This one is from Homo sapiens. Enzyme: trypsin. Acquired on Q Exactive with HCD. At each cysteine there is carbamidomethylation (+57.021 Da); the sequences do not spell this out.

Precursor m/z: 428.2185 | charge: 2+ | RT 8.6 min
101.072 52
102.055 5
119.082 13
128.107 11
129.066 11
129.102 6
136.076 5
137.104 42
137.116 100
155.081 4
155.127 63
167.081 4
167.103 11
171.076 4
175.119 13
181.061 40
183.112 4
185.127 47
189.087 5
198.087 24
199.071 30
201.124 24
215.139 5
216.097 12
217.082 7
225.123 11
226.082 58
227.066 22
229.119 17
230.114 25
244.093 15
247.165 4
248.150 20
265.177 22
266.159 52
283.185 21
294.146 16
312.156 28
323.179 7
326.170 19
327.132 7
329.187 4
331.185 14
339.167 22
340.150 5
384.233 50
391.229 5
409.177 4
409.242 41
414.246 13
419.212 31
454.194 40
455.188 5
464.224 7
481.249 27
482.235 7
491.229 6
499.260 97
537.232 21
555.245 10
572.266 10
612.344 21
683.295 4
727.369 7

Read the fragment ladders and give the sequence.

The uncharged mass of the precursor at m/z 428.2185 (2+) is 854.422 Da.

Starting from water plus a proton (19.018), the y series reads from the C-terminus:
y1 155.127: +136.109 = K(+8.01)
y2 283.185: +128.058 = Q
y3 384.233: +101.048 = T
y4 499.260: +115.027 = D
y5 612.344: +113.084 = L/I
y6 727.369: +115.025 = D
From the final y ion to the full peptide (MH+): 128.06 = Q

QDIDTQK[Label:13C(6)15N(2)], calculated mass 854.423 Da, is the peptide that was matched. The mass differences alone cannot distinguish L from I.

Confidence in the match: high
Peaks accounted for: 101.07 a1; 137.12 y1-H2O; 155.13 y1; 189.09 internal-DT-CO; 199.07 internal-DT-H2O; 201.12 internal-DI-CO; 216.10 a2; 217.08 internal-DT; 226.08 b2-H2O; 227.07 b2-NH3; 229.12 internal-DI; 230.11 internal-TQ; 244.09 b2; 265.18 y2-H2O; 266.16 y2-NH3; 283.19 y2; 339.17 b3-H2O; 340.15 b3-NH3; 384.23 y3; 419.21 precursor-H2O++; 454.19 b4-H2O; 481.25 y4-H2O; 482.24 y4-NH3; 499.26 y4; 555.25 b5-H2O; 612.34 y5; 683.30 b6-H2O; 727.37 y6